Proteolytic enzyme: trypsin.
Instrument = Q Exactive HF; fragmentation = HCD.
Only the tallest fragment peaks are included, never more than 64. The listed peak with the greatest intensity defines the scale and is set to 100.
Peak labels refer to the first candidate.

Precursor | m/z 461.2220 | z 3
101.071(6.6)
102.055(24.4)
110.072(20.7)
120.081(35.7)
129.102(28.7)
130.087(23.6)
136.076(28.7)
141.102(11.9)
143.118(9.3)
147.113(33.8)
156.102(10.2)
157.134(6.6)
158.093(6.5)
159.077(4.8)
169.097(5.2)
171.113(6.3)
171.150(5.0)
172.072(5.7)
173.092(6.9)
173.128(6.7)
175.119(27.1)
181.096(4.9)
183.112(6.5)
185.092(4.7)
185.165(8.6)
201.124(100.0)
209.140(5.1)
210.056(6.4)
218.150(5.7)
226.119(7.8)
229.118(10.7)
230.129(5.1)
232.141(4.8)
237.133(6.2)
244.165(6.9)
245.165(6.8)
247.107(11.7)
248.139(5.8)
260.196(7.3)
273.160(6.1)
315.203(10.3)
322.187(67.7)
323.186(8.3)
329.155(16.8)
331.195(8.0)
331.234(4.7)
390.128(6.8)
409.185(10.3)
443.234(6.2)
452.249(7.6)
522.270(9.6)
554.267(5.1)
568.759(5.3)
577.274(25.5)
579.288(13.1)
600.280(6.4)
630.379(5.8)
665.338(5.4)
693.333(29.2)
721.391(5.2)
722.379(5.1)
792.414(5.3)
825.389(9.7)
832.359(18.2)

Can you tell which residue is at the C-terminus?
Arginine, i.e. R.

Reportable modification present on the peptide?
No, there is none to report.

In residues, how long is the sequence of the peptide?
The peptide is 11 residues long.

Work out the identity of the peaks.
* 175.12 = y1 +R
* 322.19 = y2 +F
* 600.28 = y4 +YD
* 825.39 = y6 +PQ
* 577.27 = y9++ +GRD
* 229.12 = b2 +DI
* 158.09 = y1-NH3
* 568.76 = y9-NH3++
* 201.12 = a2
* 329.16 = internal-GRD
* 101.07 = immonium Q
* 120.08 = immonium F
* 136.08 = immonium Y

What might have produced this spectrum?
DIGRDPQYDFR - very high, 98%

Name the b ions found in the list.
b2.

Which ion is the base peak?
The signal at m/z 201.124 corresponds to a2, namely the first 2 residues (DI), charge 1+, minus CO.

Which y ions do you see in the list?
y1, y2, y4, y6 and y9.